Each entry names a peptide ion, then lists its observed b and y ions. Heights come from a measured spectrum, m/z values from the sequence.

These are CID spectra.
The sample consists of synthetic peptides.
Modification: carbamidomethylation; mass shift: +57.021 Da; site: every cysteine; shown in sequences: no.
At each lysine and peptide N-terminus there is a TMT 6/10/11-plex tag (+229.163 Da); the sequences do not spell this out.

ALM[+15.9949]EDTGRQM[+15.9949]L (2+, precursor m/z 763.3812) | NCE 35
690.369/10 (b4+)
697.834/30 (b10++)
721.366/100 (y6+)
805.396/90 (b5+)
836.393/10 (y7+)

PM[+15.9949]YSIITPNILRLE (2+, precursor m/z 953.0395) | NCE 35
724.354/17 (b4+)
822.971/83 (b12++)
837.438/50 (b5+)
854.509/100 (y7+)
879.513/67 (b13++)
955.557/33 (y8+)
1051.570/67 (b7+)
1068.641/83 (y9+)
1181.725/50 (y10+)
1268.757/67 (y11+)
1431.821/33 (y12+)

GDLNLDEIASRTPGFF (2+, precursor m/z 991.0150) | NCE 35
402.219/14 (b2+)
467.229/3 (y4+)
515.303/3 (b3+)
568.277/2 (y5+)
620.304/2 (y11++)
629.346/15 (b4+)
676.846/2 (y12++)
707.380/11 (b11++)
724.378/5 (y6+)
733.867/3 (y13++)
742.430/6 (b5+)
757.904/11 (b12++)
790.409/3 (y14++)
806.431/3 (b13++)
811.410/9 (y7+)
834.941/8 (b14++)
847.923/3 (y15++)
857.457/60 (b6+)
882.447/9 (y8+)
908.476/100 (b15++)
995.531/3 (y9+)
1099.583/8 (b8+)
1124.573/37 (y10+)
1170.620/8 (b9+)
1239.600/9 (y11+)
1257.652/3 (b10+)
1352.684/8 (y12+)
1413.754/2 (b11+)
1466.727/5 (y13+)
1514.801/2 (b12+)
1579.812/11 (y14+)